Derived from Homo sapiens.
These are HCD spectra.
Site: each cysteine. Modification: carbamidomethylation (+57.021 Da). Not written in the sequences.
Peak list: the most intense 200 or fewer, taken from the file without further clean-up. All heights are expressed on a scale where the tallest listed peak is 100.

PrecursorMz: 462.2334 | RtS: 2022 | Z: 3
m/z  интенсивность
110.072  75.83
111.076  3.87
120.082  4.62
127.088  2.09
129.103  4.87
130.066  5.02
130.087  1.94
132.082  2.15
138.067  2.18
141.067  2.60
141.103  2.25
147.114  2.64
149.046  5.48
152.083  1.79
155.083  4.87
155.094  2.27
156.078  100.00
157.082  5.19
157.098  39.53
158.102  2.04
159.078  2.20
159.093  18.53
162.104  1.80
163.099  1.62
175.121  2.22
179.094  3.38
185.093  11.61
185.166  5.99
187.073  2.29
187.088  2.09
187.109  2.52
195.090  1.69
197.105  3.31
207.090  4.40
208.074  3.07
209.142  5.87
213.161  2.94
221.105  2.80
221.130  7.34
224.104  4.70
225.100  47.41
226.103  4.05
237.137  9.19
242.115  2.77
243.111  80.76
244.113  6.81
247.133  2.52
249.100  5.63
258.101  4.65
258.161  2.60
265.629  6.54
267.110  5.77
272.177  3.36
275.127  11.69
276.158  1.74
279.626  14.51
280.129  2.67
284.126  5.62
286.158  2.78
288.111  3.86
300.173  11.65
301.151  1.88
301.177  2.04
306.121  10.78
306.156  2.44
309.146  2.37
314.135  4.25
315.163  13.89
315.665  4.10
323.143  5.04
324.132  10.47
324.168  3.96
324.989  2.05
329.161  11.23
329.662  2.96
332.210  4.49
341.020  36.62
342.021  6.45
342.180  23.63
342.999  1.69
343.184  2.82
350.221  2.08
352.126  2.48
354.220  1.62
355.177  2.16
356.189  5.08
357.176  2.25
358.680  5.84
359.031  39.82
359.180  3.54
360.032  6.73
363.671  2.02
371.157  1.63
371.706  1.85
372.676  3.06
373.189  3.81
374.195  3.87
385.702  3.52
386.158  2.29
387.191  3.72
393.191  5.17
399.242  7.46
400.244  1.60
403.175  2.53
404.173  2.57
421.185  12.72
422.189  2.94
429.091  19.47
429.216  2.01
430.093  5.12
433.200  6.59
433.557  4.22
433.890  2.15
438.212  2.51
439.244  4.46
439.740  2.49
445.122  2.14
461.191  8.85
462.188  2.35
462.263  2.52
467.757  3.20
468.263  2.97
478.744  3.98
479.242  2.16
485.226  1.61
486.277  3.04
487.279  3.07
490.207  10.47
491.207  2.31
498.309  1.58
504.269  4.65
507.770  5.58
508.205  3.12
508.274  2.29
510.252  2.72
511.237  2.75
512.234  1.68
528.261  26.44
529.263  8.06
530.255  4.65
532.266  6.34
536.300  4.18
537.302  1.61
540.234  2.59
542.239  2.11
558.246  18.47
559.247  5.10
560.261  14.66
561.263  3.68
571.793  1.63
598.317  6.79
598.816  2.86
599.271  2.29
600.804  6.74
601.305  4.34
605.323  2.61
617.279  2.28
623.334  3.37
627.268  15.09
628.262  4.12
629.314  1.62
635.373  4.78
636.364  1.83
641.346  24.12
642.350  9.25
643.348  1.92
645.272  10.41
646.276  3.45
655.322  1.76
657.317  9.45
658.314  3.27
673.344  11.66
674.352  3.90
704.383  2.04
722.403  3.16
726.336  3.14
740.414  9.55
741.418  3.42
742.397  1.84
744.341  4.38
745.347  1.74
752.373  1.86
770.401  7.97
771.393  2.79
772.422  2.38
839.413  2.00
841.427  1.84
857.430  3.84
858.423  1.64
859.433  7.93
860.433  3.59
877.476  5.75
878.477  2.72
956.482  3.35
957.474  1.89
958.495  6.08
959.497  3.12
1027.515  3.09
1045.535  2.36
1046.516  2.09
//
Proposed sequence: SPGEHHVLWVSH - 0.99
Elemental formula: C63H89N19O17
Theoretical neutral mass: 1383.6684 Da
Precursor error: +7.2 ppm
Matched intensity: 63%
Bonds covered: 10 of 11
From protein: Neuronal PAS domain-containing protein 1 (NPAS1, Q99742)
Taxon: Homo sapiens
Precursor neutral mass: 1383.678 Da
Order not shown by the fragments: S1-P2
Explained peaks:
- H immonium, 110.072
- H immonium isotope, 111.076
- int PG-CO, 127.088
- y1-H2O, 138.067
- int PG, 155.083
- y1, 156.078
- y1 isotope, 157.082
- a2, 157.098
- a2 isotope, 158.102
- int GE-CO, 159.078
- W immonium, 159.093
- b2, 185.093
- int VL-CO, 185.166
- int GE, 187.073
- int VS, 187.109
- int HV-CO, 209.142
- int VL, 213.161
- b3-H2O, 224.104
- y2-H2O, 225.100
- y2-H2O isotope, 226.103
- int HV, 237.137
- b3, 242.115
- y2, 243.111
- y2 isotope, 244.113
- int HH-CO, 247.133
- int EH-H2O, 249.100
- int WV-CO, 258.161
- int EH, 267.110
- int LW-CO, 272.177
- int HH, 275.127
- int PGE, 284.126
- int WV, 286.158
- int LW, 300.173
- int LW isotope, 301.177
- int GEH-H2O, 306.121
- b6-H2O^2, 314.135
- b6^2, 323.143
- int GEH, 324.132
- y3-H2O, 324.168
- y3, 342.180
- y3 isotope, 343.184
- int HVL, 350.221
- int WVS-H2O, 355.177
- b7-H2O^2, 363.671
- b4, 371.157
- b7^2, 372.676
- int WVS, 373.189
- int HHV, 374.195
- int EHH-H2O, 386.158
- int VLW, 399.242
- int VLW isotope, 400.244
- int EHH, 404.173
- int PGEH, 421.185
- int PGEH isotope, 422.189
- b8^2, 429.216
- y7^2, 439.244
- int GEHH, 461.191
- int LWVS, 486.277
- int HHVL, 487.279
- b5-H2O, 490.207
- b5-H2O isotope, 491.207
- int VLWV, 498.309
- y8^2, 507.770
- y8^2 isotope, 508.274
- y4-H2O, 510.252
- y4, 528.261
- y4 isotope, 529.263
- int HVLW, 536.300
- int HVLW isotope, 537.302
- int PGEHH, 558.246
- int PGEHH isotope, 559.247
- b10^2, 571.793
- y10^2, 600.804
- y10^2 isotope, 601.305
- a6, 617.279
- y5-H2O, 623.334
- b6-H2O, 627.268
- y5, 641.346
- y5 isotope, 642.350
- y5 2nd isotope, 643.348
- b6, 645.272
- b6 isotope, 646.276
- int PGEHHV, 657.317
- y6-H2O, 722.403
- b7-H2O, 726.336
- y6, 740.414
- y6 isotope, 741.418
- b7, 744.341
- b7 isotope, 745.347
- b8, 857.430
- y7, 877.476
- y7 isotope, 878.477